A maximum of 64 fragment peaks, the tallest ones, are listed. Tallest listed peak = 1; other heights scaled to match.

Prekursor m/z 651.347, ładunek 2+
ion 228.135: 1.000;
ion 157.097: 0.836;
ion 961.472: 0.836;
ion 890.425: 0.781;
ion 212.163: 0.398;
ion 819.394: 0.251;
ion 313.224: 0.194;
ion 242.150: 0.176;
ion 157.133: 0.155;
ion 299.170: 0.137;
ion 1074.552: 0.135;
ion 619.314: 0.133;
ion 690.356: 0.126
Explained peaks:
157.097 b2
228.135 b3
242.150 internal-GAL
619.314 y5
690.356 y6
819.394 y7
890.425 y8
961.472 y9
1074.552 y10
Match: VGALAAEAWNTAK
Chance of being right: 99%
Mods: none | Formula: C58H92N16O18 | Stretches of unproven order: V1-G2, W9-K13

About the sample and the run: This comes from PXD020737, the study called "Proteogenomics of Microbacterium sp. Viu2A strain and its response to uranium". The sample under study is from Microbacterium sp. Protein cleavage by trypsin. Measurements were performed with Q Exactive HF as the instrument.